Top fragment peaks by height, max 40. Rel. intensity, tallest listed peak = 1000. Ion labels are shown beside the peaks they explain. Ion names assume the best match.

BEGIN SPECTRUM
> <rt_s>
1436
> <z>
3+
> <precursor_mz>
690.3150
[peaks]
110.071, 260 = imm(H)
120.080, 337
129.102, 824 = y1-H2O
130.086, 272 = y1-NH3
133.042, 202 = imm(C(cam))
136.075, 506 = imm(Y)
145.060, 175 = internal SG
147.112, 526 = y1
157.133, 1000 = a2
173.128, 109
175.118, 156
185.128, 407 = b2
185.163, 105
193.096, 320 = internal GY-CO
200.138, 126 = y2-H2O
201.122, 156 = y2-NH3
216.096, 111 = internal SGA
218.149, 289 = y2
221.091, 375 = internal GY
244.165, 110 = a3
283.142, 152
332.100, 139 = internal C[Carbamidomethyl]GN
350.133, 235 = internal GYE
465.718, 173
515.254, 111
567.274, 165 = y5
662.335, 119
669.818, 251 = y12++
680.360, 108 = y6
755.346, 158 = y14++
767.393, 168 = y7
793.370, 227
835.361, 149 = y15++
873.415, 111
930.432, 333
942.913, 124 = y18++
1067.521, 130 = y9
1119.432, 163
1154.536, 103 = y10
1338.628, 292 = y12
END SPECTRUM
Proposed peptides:
#1 ALSGAC[Carbamidomethyl]GNPSSHYSIGYEAK (firm)
Molecular formula: C88H133N25O31S
Calculated monoisotopic mass: 2067.9320 Da
Precursor mass error: -4.3 ppm
Explained intensity: 79%
Bond coverage: 11 of 19
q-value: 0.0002
Neutral mass: 2067.923 Da
Order taken from the database: A1-L2, S3-A5, G7-N8, P9-S10, H12-Y13, G16-E18

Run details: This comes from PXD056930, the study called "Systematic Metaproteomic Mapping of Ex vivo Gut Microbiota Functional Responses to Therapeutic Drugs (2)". The sample: organism: human gut metagenome; material: feces (ex vivo cultured gut microbiota). The proteins were cleaved with trypsin. The peptide ions were fragmented by HCD; the mass spectrometer was Orbitrap Exploris 480.